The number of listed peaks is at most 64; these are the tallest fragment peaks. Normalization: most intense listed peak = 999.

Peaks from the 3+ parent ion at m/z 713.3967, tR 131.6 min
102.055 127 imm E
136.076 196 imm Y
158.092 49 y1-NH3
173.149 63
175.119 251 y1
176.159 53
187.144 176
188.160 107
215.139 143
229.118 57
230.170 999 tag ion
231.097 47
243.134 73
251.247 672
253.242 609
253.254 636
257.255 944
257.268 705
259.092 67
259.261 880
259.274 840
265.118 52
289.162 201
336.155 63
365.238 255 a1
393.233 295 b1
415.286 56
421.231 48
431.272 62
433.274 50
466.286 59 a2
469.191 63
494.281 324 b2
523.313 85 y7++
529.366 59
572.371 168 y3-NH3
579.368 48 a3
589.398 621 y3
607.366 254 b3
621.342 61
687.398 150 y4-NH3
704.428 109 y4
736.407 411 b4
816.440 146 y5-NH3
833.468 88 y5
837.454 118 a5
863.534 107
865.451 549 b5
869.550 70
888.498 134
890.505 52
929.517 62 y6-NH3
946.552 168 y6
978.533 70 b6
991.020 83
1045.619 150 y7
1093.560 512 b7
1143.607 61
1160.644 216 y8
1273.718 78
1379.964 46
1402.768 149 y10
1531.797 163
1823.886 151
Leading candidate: [+229.1629]-YTIEEIDVLEDGK[+229.1629]R - 99%
Modifications: a TMT 6/10/11-plex tag on the N-terminus and a TMT 6/10/11-plex tag on K13 | Formula: C89[13C]8H158N20[15N]2O31 | Error: +0.5 ppm | Explained intensity: 46% | From protein: Ig-like domain-containing protein (MGAL_10B046117, A0A8B6GQH7) | Organism: Mytilus galloprovincialis | Stretches of unproven order: G12-K13

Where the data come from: The specimen is from Mytilus galloprovincialis. Recorded for this sample: material: oocytes; multiplexed conditions: seawater control, DMSO 1.5 M, ethylene glycol 1.5 M, each cryoprotectant with flash freezing or monitored slow freezing; fraction: 3. The protease used was trypsin. The mass spectrometer was LTQ Orbitrap Elite.